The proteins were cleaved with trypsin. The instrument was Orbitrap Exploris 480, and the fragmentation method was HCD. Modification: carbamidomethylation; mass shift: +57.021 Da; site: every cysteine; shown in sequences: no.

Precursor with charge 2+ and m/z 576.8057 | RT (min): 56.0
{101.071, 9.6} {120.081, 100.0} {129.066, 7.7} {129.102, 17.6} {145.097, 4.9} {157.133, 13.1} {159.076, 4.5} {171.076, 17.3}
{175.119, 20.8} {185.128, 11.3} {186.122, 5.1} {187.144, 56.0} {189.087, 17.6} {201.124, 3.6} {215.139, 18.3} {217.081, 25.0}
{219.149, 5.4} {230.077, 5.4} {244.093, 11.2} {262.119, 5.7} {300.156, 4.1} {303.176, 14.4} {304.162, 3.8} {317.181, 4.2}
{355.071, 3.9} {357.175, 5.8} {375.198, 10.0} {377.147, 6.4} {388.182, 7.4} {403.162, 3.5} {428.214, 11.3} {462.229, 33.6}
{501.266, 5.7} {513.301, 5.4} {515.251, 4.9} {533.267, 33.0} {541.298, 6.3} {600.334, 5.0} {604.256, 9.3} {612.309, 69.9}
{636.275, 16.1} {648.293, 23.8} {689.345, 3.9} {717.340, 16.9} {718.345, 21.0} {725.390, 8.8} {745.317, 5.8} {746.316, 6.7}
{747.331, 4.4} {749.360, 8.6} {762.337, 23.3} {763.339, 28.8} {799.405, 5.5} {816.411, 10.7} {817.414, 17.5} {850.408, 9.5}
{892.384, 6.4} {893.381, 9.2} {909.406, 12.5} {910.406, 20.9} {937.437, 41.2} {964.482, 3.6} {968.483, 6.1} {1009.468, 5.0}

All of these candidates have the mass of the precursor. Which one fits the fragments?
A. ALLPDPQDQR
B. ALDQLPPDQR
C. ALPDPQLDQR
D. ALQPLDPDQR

Answer: B

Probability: 0.99
Ion assignments: {"immonium Q": 101.071, "a2": 157.133, "y1": 175.119, "b2": 185.128, "b3": 300.156, "y2": 303.176, "b4": 428.214, "a5": 513.301, "y4": 515.251, "b5": 541.298, "y5": 612.309, "y6": 725.390, "y8": 968.483}
Another precursor seems to contribute: TDSGKDIVFNDASAER [z=3] - b2 217.081, y2 304.162, y3 375.198, y4 462.229, y5 533.267, b6 604.256, y6 648.293, b7 717.340, y7 762.337, b8 816.411, y8 909.406